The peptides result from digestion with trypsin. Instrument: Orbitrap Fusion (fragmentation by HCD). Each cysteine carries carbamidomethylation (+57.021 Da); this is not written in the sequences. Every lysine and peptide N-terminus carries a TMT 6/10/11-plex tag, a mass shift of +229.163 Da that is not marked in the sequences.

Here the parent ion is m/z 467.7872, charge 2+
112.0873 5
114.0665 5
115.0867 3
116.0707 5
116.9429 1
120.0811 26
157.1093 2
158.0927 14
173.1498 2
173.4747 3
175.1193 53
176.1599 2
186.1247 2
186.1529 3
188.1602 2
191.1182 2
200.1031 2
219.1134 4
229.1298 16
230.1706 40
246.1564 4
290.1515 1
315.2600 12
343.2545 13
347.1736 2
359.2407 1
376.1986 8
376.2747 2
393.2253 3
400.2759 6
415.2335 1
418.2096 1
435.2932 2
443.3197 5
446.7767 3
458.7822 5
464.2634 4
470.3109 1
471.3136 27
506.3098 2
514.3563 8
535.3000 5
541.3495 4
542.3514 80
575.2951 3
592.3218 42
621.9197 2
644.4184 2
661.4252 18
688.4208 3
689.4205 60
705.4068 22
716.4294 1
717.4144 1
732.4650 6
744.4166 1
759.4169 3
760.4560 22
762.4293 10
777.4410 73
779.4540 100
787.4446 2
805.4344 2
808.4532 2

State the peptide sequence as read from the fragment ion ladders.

Precursor m/z 467.7872, charge 2+, neutral mass 933.560 Da.

Stepping through the y ions from the C-terminus, beginning from water plus a proton (19.018):
y1 175.1193: +156.1015 = R
y2 246.1564: +71.0371 = A
y3 393.2253: +147.0689 = F
y4 464.2634: +71.0381 = A
y5 535.3000: +71.0366 = A
y6 592.3218: +57.0218 = G
Taking the last y ion from MH+ leaves 342.25 = L/I with the terminal +229.16

b ions read from the N-terminal end; the starting point is a proton (1.007):
b1 343.2545: +342.2472 = L/I with the terminal +229.16
b2 400.2759: +57.0214 = G
b3 471.3136: +71.0377 = A
b4 542.3514: +71.0378 = A
b5 689.4205: +147.0691 = F
b6 760.4560: +71.0355 = A
The last b ion falls 156.10 short of MH+ minus water, which corresponds to R

Sequence matched: LGAAFAR (theoretical mass 933.560 Da). The masses do not tell L from I, so that choice is not read from the ladders.

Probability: 99%
Peak annotations:
ion	m/z
immonium R-NH3	112.0873
immonium F	120.0811
y1-H2O	157.1093
y1-NH3	158.0927
y1	175.1193
int(AF-CO)	191.1182
int(GAA)	200.1031
int(AF)	219.1134
y2-NH3	229.1298
cleaved tag	230.1706
y2	246.1564
int(AAF)	290.1515
a1	315.2600
b1	343.2545
int(GAAF)	347.1736
y3-NH3	376.1986
y3	393.2253
b2	400.2759
a3	443.3197
p-H2O++	458.7822
y4	464.2634
b3	471.3136
a4	514.3563
y5	535.3000
b4	542.3514
y6-NH3	575.2951
y6	592.3218
a5	661.4252
b5	689.4205
a6	732.4650
b6	760.4560